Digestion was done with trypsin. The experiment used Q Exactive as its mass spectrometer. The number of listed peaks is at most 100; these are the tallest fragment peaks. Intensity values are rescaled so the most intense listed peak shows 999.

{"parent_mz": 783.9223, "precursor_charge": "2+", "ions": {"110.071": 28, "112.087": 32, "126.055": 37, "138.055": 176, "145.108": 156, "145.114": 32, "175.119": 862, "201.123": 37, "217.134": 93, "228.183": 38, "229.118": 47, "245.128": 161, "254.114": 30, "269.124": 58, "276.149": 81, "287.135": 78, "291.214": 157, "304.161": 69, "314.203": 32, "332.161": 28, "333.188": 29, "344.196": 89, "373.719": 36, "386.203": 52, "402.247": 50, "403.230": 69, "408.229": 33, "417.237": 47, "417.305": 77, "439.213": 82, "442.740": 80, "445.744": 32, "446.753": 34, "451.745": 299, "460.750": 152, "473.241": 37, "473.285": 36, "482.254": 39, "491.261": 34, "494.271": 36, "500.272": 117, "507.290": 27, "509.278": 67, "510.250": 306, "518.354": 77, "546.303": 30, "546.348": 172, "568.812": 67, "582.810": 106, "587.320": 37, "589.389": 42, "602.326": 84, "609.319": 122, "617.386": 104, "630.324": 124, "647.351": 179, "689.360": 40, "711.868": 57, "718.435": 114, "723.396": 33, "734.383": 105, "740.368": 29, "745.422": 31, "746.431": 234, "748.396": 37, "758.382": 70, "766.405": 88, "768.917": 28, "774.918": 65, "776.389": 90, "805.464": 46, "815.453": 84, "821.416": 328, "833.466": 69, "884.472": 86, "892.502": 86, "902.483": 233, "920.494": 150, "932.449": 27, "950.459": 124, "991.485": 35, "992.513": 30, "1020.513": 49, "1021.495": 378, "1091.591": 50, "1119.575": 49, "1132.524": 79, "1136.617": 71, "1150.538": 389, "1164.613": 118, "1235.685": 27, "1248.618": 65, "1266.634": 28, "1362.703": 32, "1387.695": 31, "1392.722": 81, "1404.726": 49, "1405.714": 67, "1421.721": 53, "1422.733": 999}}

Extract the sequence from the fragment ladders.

With m/z 783.9223 and charge 2+, the precursor has a neutral mass of 1565.830 Da.

Here is the y series, read from the C-terminus and starting from water plus a proton (19.018):
y1 175.119: +156.101 = R
y2 304.161: +129.042 = E
y3 403.230: +99.069 = V
y5 647.351: +244.121 = a gap that may be F + P, or L/I + M (this step gives no order)
y6 734.383: +87.032 = S
y7 821.416: +87.033 = S
y8 950.459: +129.043 = E
y9 1021.495: +71.036 = A
y10 1150.538: +129.043 = E
Going from the last y ion to the whole peptide (MH+): 416.30 = K(+144.10) with the terminal +144.10

b series from the N-terminal end, starting value H+ (1.007):
b1 417.305: +416.298 = K(+144.10) with the terminal +144.10
b2 546.348: +129.043 = E
b3 617.386: +71.038 = A
b4 746.431: +129.045 = E
b5 833.466: +87.035 = S
b6 920.494: +87.028 = S
b8 1164.613: +244.119 = a gap that may be F + P, or L/I + M (this step gives no order)
b10 1392.722: +228.109 = a gap that may be D + L/I, or E + V, or M + P (this step gives no order)
Last b ion to MH+ minus water: 156.10 = R

Combined: [iTRAQ4plex]-K[iTRAQ4plex]EAESS{244.119}VER. These steps give only the mass of each gap.

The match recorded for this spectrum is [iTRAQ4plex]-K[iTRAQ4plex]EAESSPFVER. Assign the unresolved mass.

244.119 Da is PF, whose residues add up to 244.121.
The peptide's calculated mass is 1565.829 Da.

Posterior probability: 99%
Peaks accounted for:
175.119 → y1
1150.538 → y10
1021.495 → y9
821.416 → y7
451.745 → b6-H2O++
746.431 → b4
902.483 → b6-H2O
647.351 → y5
546.348 → b2
245.128 → int(PF)
145.108 → whole tag
460.750 → b6++
920.494 → b6
950.459 → y8
630.324 → y5-NH3
1164.613 → b8
500.272 → b7-H2O++
718.435 → a4
582.810 → b8++
734.383 → y6
617.386 → b3
217.134 → int(PF-CO)
344.196 → int(PFV)
892.502 → a6
815.453 → b5-H2O
1392.722 → b10
1132.524 → y10-H2O
287.135 → y2-NH3
518.354 → a2
417.305 → b1
1136.617 → a8
833.466 → b5
403.230 → y3
304.161 → y2
509.278 → b7++
774.918 → precursor-H2O++
386.203 → y3-NH3
229.118 → int(VE)
417.237 → b5++
805.464 → a5
589.389 → a3
473.241 → int(PFVE)
201.123 → int(VE-CO)
408.229 → b5-H2O++
112.087 → R-NH3 immonium
332.161 → int(SPF)
932.449 → y8-H2O